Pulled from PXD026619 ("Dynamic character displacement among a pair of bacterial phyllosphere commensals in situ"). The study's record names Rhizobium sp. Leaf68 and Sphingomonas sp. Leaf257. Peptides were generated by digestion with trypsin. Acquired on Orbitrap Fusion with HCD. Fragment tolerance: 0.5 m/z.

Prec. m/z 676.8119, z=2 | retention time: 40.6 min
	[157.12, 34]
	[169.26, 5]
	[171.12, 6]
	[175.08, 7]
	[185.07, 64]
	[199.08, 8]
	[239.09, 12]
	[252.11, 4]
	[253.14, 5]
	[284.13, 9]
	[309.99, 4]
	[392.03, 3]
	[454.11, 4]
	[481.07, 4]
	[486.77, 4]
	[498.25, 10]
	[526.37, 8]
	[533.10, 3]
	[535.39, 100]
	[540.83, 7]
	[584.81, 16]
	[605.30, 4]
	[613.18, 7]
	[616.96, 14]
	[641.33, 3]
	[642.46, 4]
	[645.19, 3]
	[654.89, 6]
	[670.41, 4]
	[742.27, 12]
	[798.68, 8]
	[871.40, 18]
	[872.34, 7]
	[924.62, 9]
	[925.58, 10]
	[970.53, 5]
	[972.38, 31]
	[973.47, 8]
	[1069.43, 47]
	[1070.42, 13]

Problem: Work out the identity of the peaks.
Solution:
ion	m/z
a2 or y1-H2O	157.12
y1	175.08
b2	185.07
b3	284.13
y7^2	486.77
y3	498.25
y8-H2O^2	526.37
y8^2	535.39
y9^2	584.81
y4	613.18
y10^2	641.33
y5	742.27
y6	871.40
y6 13C	872.34
y7	972.38
y7 13C	973.47
y8	1069.43
y8 13C	1070.42

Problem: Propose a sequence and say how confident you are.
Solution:
  AIVPTEEDC(cam)YR: 0.99

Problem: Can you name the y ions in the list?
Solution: y1, y3, y4, y5, y6, y7, y8, y9 and y10.

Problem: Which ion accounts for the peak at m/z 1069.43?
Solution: You are looking at y8 at m/z 1069.43, which corresponds to the last 8 residues (PTEEDCYR), charge 1+.